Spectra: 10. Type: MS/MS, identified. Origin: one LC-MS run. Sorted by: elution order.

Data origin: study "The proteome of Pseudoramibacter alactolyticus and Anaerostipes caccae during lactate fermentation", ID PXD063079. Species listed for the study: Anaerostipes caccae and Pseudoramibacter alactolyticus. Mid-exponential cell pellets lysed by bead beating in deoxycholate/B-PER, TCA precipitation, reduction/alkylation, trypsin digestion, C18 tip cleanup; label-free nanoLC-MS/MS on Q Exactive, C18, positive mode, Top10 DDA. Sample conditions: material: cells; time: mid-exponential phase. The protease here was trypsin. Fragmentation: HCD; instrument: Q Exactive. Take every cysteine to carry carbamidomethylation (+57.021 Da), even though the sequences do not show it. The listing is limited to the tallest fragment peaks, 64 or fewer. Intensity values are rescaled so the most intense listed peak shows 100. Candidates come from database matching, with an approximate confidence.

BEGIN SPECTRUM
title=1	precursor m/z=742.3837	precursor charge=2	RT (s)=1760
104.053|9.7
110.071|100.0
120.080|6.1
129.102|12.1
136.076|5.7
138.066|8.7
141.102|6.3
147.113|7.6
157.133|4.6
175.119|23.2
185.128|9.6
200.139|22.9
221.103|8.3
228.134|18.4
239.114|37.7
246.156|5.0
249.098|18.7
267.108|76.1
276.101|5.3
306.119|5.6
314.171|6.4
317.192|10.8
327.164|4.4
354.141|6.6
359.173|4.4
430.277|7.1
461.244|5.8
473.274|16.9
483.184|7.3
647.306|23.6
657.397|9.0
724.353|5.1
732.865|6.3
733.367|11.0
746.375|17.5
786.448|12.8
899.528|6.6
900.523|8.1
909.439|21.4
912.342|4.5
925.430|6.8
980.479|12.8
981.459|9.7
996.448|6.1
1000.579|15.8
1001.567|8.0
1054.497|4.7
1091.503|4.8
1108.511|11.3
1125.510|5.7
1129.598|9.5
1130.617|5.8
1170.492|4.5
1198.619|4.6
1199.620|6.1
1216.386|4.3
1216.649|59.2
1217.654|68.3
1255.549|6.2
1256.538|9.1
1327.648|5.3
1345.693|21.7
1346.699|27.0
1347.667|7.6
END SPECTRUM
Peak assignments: 175.119 [y1]; 246.156 [y2]; 317.192 [y3]; 430.277 [y4]; 657.397 [y6]; 786.448 [y7]; 899.528 [y8]; 1000.579 [y9]; 1216.649 [y11]; 1345.693 [y12]; 267.108 [b2]; 354.141 [b3]; 483.184 [b4]; 1199.620 [y11-17]; 249.098 [b2-18]; 239.114 [a2]; 733.367 [precursor-17(2+)]; 157.133 [int. IA-28]; 185.128 [int. IA]; 200.139 [int. QV-28]; 228.134 [int. QV]; 110.071 [immonium H]; 1217.654 [y11 13C]; 1346.699 [y12 13C]
Best match: HESETLEQVIAAR with an M+1 precursor (very high, 99%)
Formula: C62H103N19O23; Order not fixed by the main ion series: Q8-V9

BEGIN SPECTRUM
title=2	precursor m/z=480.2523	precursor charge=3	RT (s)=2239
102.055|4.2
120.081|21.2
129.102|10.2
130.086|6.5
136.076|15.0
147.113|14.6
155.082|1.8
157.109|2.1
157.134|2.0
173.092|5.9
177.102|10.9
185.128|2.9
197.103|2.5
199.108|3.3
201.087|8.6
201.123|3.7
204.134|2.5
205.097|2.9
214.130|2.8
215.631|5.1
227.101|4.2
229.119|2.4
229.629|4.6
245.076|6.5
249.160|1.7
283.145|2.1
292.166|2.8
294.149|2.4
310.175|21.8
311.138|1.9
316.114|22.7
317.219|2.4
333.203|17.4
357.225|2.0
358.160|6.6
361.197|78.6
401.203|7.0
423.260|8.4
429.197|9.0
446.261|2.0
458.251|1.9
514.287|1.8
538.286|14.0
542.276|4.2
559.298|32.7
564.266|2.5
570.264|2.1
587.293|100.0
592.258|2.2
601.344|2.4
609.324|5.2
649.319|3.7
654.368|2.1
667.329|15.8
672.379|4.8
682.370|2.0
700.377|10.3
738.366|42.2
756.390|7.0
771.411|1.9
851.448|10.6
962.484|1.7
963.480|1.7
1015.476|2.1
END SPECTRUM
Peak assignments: 147.113 [y1]; 310.175 [y2]; 423.260 [y3]; 538.286 [y4]; 667.329 [y5]; 738.366 [y6]; 851.448 [y7]; 214.130 [b2]; 361.197 [b3]; 458.251 [b4]; 229.629 [b4(2+)]; 587.293 [b5]; 294.149 [b5(2+)]; 700.377 [b6]; 771.411 [b7]; 1015.476 [b9]; 129.102 [y1-18]; 130.086 [y1-17]; 292.166 [y2-18]; 649.319 [y5-18]; 962.484 [y8-18]; 197.103 [b2-17]; 570.264 [b5-17]; 682.370 [b6-18]; 333.203 [a3]; 559.298 [a5]; 672.379 [a6]; 157.134 [int. IA-28]; 173.092 [int. AE-28]; 177.102 [int. GF-28]; 185.128 [int. IA]; 199.108 [int. PE-28]; 201.087 [int. AE]; 201.123 [int. DL-28]; 205.097 [int. GF]; 227.101 [int. PE]; 229.119 [int. DL]; 245.076 [int. ED]; 316.114 [int. AED]; 358.160 [int. EDL]; 429.197 [int. IAED]; 102.055 [immonium E]; 120.081 [immonium F]; 136.076 [immonium Y]; 963.480 [y8-18 13C]
Best match: RGFPEIAEDLYK with an M+1 precursor (very high, 99%)
Formula: C66H100N16O20; Order not fixed by the main ion series: R1-G2

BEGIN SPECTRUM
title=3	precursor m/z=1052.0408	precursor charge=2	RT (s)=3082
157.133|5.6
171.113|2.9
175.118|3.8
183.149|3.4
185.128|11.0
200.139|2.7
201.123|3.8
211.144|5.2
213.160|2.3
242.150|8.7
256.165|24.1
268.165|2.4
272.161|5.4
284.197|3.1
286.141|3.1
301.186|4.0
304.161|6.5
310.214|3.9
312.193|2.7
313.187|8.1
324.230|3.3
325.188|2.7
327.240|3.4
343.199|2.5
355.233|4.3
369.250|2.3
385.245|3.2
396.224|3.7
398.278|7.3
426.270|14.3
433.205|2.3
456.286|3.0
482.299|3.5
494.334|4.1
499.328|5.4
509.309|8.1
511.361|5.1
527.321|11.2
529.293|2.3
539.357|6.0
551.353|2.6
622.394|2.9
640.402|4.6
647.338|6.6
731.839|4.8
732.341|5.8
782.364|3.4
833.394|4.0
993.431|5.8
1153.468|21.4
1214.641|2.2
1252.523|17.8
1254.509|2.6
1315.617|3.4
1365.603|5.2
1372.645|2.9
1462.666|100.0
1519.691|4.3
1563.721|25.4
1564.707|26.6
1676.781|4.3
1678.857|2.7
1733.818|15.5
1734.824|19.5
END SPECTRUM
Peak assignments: 175.118 [y1]; 304.161 [y2]; 433.205 [y3]; 647.338 [y5]; 833.394 [y7]; 993.431 [y8]; 1153.468 [y9]; 1252.523 [y10]; 1365.603 [y11]; 1462.666 [y12]; 731.839 [y12(2+)]; 1563.721 [y13]; 782.364 [y13(2+)]; 1676.781 [y14]; 1733.818 [y15]; 185.128 [b2]; 256.165 [b3]; 369.250 [b4]; 426.270 [b5]; 539.357 [b6]; 640.402 [b7]; 622.394 [b7-18]; 157.133 [a2]; 398.278 [a5]; 511.361 [a6]; 171.113 [int. LG]; 183.149 [int. PI-28]; 211.144 [int. PI]; 213.160 [int. IV]; 242.150 [int. ALG]; 272.161 [int. GLT]; 284.197 [int. LGL]; 310.214 [int. PIV]; 312.193 [int. LTP]; 355.233 [int. LALG]; 385.245 [int. LGLT]; 732.341 [y12(2+) 13C]; 1734.824 [y15 13C]
Best match: ALALGLTPIVCCGETLEER with an M+1 precursor (very high, 99%)
Formula: C89H152N24O30S2; Order not fixed by the main ion series: A1-L2, G13-E14, T15-L16

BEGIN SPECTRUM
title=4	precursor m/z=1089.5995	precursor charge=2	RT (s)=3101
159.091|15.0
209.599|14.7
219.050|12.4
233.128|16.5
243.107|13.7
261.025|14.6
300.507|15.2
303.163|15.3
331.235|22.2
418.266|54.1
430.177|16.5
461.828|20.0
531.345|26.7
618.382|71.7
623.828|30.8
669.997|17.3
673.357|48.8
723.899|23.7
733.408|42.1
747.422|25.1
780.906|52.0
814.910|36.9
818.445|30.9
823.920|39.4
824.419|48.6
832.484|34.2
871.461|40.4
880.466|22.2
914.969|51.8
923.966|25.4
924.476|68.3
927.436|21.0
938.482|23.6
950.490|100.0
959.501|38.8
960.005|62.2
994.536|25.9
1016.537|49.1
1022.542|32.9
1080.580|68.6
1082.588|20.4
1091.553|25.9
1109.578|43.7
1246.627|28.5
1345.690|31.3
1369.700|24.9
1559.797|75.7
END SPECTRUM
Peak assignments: 331.235 [y3]; 418.266 [y4]; 531.345 [y5]; 618.382 [y6]; 733.408 [y7]; 832.484 [y8]; 747.422 [b7]; 818.445 [b8]; 1022.542 [b10]; 1109.578 [b11]; 1246.627 [b12]; 623.828 [b12(2+)]; 1345.690 [b13]; 673.357 [b13(2+)]; 1559.797 [b15]; 823.920 [b16(2+)]; 880.466 [b17(2+)]; 923.966 [b18(2+)]; 959.501 [b19(2+)]; 1091.553 [b11-18]; 814.910 [b16-18(2+)]; 871.461 [b17-18(2+)]; 914.969 [b18-18(2+)]; 950.490 [b19-18(2+)]; 1080.580 [precursor-17(2+)]; 824.419 [b16(2+) 13C]; 924.476 [b18(2+) 13C]; 960.005 [b19(2+) 13C]
Best match: RTFATGIAGFSHVVDSLSAIK with an M+1 precursor (high, 90%)
Formula: C98H157N27O29; Order not fixed by the main ion series: R1-I7, G9-F10, I20-K21

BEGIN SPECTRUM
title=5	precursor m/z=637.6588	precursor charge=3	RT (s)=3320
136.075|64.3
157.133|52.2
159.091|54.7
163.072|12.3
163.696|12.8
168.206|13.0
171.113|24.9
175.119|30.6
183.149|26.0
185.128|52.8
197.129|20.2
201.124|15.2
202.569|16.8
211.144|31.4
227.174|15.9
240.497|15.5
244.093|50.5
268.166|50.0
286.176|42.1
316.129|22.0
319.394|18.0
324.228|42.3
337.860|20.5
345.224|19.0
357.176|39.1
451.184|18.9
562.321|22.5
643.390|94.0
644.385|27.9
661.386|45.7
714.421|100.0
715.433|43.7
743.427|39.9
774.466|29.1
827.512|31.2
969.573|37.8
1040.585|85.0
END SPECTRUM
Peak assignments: 175.119 [y1]; 345.224 [y3]; 643.390 [y6]; 714.421 [y7]; 827.512 [y8]; 244.093 [b3]; 357.176 [b4]
Best match: DAGLFFCGSQIAGLQGIR with an M+1 precursor (high, 90%)
Formula: C84H132N24O25S; Order not fixed by the main ion series: D1-G3, F5-Q10, G13-Q15, G16-I17

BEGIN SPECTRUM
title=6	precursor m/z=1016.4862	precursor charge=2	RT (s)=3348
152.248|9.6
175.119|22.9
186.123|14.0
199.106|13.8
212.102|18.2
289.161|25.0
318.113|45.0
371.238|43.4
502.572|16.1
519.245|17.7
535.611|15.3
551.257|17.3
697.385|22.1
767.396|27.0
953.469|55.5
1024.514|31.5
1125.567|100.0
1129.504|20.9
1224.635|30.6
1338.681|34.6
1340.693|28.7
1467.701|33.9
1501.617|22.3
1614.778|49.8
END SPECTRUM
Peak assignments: 175.119 [y1]; 371.238 [y3]; 767.396 [y7]; 953.469 [y8]; 1024.514 [y9]; 1125.567 [y10]; 1224.635 [y11]; 1338.681 [y12]; 1467.701 [y13]; 1614.778 [y14]; 318.113 [b3]
Best match: ADMVFENVTAWMAGHPVR with an M+1 precursor (very high, 99%)
Formula: C90H135N25O25S2; Order not fixed by the main ion series: A1-M3, M12-H15, P16-V17

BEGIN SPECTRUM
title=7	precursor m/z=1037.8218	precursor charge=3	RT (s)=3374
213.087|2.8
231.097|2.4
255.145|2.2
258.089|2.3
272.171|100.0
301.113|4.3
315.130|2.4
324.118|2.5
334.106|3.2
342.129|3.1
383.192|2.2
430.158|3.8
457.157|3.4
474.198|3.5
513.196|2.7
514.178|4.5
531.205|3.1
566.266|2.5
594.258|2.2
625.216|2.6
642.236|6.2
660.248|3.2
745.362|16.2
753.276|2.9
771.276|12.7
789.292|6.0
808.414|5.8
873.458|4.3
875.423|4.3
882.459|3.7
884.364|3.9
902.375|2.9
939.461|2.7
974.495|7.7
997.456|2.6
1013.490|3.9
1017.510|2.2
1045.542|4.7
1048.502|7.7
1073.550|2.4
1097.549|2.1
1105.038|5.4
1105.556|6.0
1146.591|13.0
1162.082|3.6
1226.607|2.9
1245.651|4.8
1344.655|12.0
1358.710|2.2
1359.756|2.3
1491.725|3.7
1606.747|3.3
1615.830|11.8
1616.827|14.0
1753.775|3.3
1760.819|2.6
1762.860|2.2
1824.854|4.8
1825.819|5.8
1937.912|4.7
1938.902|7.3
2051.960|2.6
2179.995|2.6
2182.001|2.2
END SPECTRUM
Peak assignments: 272.171 [y2]; 745.362 [y6]; 873.458 [y7]; 974.495 [y8]; 1045.542 [y9]; 1146.591 [y10]; 1245.651 [y11]; 1615.830 [y14]; 808.414 [y14(2+)]; 939.461 [y16(2+)]; 1048.502 [y18(2+)]; 1105.038 [y19(2+)]; 231.097 [b2]; 660.248 [b6]; 789.292 [b7]; 902.375 [b8]; 255.145 [y2-17]; 213.087 [b2-18]; 342.129 [b3-18]; 457.157 [b4-18]; 514.178 [b5-18]; 642.236 [b6-18]; 771.276 [b7-18]; 884.364 [b8-18]; 997.456 [b9-18]; 258.089 [int. PC]; 301.113 [int. DGQ]; 315.130 [int. GQE]; 334.106 [int. AM[Oxidation]D]; 430.158 [int. EDGQ]; 474.198 [int. PNFD]; 1616.827 [y14 13C]
Best match: ETEDGQEILAM[Oxidation]DFPCLVTATKPNFDPR with an M+1 precursor (very high, 99%)
Formula: C134H208N34O47S2; Order not fixed by the main ion series: E1-T2, E3-Q6, A10-M11, D12-F13, P14-L16, P22-D25, P26-R27

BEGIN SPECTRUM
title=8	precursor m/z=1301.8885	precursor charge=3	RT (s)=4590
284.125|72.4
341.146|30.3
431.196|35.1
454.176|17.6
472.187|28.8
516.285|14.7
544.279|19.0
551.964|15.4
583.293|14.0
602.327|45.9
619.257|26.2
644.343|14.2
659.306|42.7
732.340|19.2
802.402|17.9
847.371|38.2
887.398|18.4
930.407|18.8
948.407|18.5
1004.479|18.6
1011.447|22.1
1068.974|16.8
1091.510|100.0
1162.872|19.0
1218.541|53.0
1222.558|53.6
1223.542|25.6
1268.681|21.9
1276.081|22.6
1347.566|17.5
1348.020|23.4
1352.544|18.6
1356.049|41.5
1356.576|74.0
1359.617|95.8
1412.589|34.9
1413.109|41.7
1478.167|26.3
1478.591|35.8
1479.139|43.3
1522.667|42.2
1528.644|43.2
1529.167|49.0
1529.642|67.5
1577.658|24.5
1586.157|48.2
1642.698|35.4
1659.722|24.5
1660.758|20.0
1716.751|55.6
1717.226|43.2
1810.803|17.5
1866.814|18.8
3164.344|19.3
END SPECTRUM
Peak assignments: 602.327 [y5]; 802.402 [y7]; 1091.510 [y10]; 1222.558 [y11]; 1359.617 [y12]; 1522.667 [y13]; 1659.722 [y14]; 887.398 [y15(2+)]; 1011.447 [y17(2+)]; 1068.974 [y18(2+)]; 1218.541 [y21(2+)]; 1356.049 [y23(2+)]; 1412.589 [y24(2+)]; 1528.644 [y26(2+)]; 1586.157 [y27(2+)]; 1642.698 [y28(2+)]; 472.187 [b5]; 619.257 [b6]; 732.340 [b7]; 847.371 [b8]; 948.407 [b9]; 1352.544 [b12]; 1347.566 [y23-17(2+)]; 454.176 [b5-18]; 930.407 [b9-18]; 1577.658 [b28-18(2+)]; 284.125 [int. PGE]; 341.146 [int. GPGE]; 659.306 [int. PGEFLD]
Best match: MGPGEFLDTMICDGLEDTFNHYHMGMTAENIAER with an M+1 precursor (very high, 99%)
Formula: C165H248N44O56S5; Order not fixed by the main ion series: M1-E5, G14-E16, T18-F19, G25-T27, A28-E29, N30-R34

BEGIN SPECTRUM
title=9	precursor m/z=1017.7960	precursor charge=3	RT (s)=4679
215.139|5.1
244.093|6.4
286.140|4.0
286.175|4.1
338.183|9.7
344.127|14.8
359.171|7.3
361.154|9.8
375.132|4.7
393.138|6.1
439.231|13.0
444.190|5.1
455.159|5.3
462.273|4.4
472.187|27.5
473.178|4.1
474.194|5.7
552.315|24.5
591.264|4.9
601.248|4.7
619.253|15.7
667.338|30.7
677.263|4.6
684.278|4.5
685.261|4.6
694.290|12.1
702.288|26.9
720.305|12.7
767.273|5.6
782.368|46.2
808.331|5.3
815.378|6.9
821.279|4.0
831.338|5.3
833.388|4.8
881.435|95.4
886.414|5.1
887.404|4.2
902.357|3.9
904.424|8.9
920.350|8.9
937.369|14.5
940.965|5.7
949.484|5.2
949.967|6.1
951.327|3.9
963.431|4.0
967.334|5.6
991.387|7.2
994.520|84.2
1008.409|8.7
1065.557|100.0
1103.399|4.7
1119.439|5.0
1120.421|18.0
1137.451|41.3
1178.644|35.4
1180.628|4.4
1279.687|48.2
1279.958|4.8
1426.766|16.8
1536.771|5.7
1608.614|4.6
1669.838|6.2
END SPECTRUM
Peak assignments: 338.183 [y2]; 439.231 [y3]; 552.315 [y4]; 667.338 [y5]; 782.368 [y6]; 881.435 [y7]; 994.520 [y8]; 1065.557 [y9]; 1178.644 [y10]; 1279.687 [y11]; 1426.766 [y12]; 1669.838 [y14]; 694.290 [b6]; 808.331 [b7]; 937.369 [b8]; 1008.409 [b9]; 1137.451 [b10]; 677.263 [b6-17]; 920.350 [b8-17]; 991.387 [b9-17]; 1119.439 [b10-18]; 1120.421 [b10-17]; 215.139 [int. TL]; 244.093 [int. NE]; 286.175 [int. TLA]; 375.132 [int. MNE]; 393.138 [int. YDN]
Best match: AVYDNMNEAEPM[Oxidation]DQFTLAIVDDLTYR with an M+1 precursor (high, 85%) / AVYDNMNEAEP[Oxidation]MDQFTLAIVDDLTYR with an M+1 precursor (very low, 10%)
The doubt is over which residue is modified.
Formula: C132H200N32O47S2; Order not fixed by the main ion series: A1-M6, P11-M12, D13-Q14, Y25-R26

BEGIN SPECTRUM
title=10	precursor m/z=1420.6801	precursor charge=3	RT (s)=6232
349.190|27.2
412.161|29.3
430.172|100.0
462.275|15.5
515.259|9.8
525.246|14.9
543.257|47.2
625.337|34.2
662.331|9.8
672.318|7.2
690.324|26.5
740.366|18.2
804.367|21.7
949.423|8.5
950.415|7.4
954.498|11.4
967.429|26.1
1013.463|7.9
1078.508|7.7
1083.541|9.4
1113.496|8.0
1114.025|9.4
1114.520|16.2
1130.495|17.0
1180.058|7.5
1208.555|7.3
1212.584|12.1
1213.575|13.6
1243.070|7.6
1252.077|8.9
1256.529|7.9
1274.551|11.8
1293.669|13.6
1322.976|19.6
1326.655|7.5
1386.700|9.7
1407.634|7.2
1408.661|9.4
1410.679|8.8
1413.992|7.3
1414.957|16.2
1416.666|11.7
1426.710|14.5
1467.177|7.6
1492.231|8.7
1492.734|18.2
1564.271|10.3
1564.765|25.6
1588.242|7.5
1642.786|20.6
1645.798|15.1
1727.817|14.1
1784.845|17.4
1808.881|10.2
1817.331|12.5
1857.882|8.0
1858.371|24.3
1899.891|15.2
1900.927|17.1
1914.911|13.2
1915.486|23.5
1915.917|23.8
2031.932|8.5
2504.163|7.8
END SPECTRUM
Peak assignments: 349.190 [y3]; 462.275 [y4]; 625.337 [y5]; 740.366 [y6]; 954.498 [y8]; 1083.541 [y9]; 1212.584 [y10]; 1426.710 [y12]; 1642.786 [y14]; 1492.231 [y27(2+)]; 1564.271 [y29(2+)]; 1645.798 [y30(2+)]; 1857.882 [y33(2+)]; 430.172 [b3]; 543.257 [b4]; 690.324 [b5]; 804.367 [b6]; 967.429 [b7]; 1130.495 [b8]; 1274.551 [b10]; 1078.508 [b18(2+)]; 1114.025 [b19(2+)]; 412.161 [b3-18]; 525.246 [b4-18]; 672.318 [b5-18]; 949.423 [b7-18]; 950.415 [b7-17]; 1256.529 [b10-18]; 1013.463 [b17-17(2+)]; 1243.070 [b22-17(2+)]; 1407.634 [b25-17(2+)]; 515.259 [a4]; 662.331 [a5]; 1413.992 [precursor-17(3+)]; 1114.520 [b19(2+) 13C]; 1492.734 [y27(2+) 13C]; 1564.765 [y29(2+) 13C]; 1858.371 [y33(2+) 13C]
Best match: EYHLFNYYGSPDADRITIAMGSITDTIEETIDYLMAK with an M+3 precursor (very high, 99%)
Formula: C190H286N44O63S2; Order not fixed by the main ion series: E1-H3, G9-S10, P11-I18, M20-I23, T24-D25, T26-I27, T30-I31, M35-K37